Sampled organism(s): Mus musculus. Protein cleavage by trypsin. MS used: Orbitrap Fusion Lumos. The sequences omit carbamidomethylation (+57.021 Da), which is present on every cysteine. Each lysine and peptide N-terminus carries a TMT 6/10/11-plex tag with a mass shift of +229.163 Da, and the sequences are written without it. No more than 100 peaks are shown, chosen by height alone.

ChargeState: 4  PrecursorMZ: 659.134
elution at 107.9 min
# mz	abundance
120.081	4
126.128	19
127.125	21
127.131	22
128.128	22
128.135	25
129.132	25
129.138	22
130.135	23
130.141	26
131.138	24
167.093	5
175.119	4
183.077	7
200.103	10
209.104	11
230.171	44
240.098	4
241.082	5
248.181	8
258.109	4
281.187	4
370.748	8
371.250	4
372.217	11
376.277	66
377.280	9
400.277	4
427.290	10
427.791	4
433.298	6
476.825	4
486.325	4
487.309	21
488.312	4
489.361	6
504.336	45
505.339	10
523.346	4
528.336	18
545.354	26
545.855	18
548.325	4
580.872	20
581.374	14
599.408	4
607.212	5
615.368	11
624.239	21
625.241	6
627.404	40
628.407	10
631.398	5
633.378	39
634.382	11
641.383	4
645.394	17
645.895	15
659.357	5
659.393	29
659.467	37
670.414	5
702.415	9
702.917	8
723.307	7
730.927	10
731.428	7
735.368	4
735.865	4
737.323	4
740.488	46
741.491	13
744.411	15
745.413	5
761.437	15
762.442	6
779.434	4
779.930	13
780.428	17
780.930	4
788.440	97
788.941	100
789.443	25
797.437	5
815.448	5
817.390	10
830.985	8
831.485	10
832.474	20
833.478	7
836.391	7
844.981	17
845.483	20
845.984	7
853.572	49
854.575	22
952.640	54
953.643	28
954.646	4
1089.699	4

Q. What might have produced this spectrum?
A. GLGAVILVHAENGDLIAQEQK
Confidence: almost certain

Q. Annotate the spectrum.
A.
m/z 126.128: tag reporter
m/z 127.125: tag reporter
m/z 127.131: tag reporter
m/z 128.128: tag reporter
m/z 128.135: tag reporter
m/z 129.132: tag reporter
m/z 129.138: tag reporter
m/z 130.135: tag reporter
m/z 130.141: tag reporter
m/z 131.138: tag reporter
m/z 200.103: int AQ
m/z 209.104: int HA
m/z 230.171: intact tag
m/z 240.098: int QE-H2O
m/z 258.109: int QE
m/z 372.217: y4-H2O++
m/z 376.277: y1
m/z 377.280: y1 isotope
m/z 400.277: b2
m/z 486.325: y2-H2O
m/z 487.309: y2-NH3
m/z 488.312: y2-NH3 isotope
m/z 504.336: y2
m/z 505.339: y2 isotope
m/z 528.336: b4
m/z 545.354: b9++
m/z 545.855: b9++ isotope
m/z 580.872: b10++
m/z 581.374: b10++ isotope
m/z 599.408: a5
m/z 615.368: y3-H2O
m/z 627.404: b5
m/z 628.407: b5 isotope
m/z 633.378: y3
m/z 634.382: y3 isotope
m/z 645.394: b11++
m/z 645.895: b11++ isotope
m/z 702.415: b12++
m/z 702.917: b12++ isotope
m/z 730.927: b13++
m/z 731.428: b13++ isotope
m/z 740.488: b6
m/z 741.491: b6 isotope
m/z 744.411: y4-NH3
m/z 745.413: y4-NH3 isotope
m/z 761.437: y4
m/z 762.442: y4 isotope
m/z 779.434: b14-H2O++
m/z 779.930: b14-NH3++
m/z 780.428: b14-NH3++ isotope
m/z 780.930: b14-NH3++ 2nd isotope
m/z 788.440: b14++
m/z 788.941: b14++ isotope
m/z 789.443: b14++ 2nd isotope
m/z 815.448: y5-NH3
m/z 832.474: y5
m/z 833.478: y5 isotope
m/z 844.981: b15++
m/z 845.483: b15++ isotope
m/z 845.984: b15++ 2nd isotope
m/z 853.572: b7
m/z 854.575: b7 isotope
m/z 952.640: b8
m/z 953.643: b8 isotope
m/z 954.646: b8 2nd isotope
m/z 1089.699: b9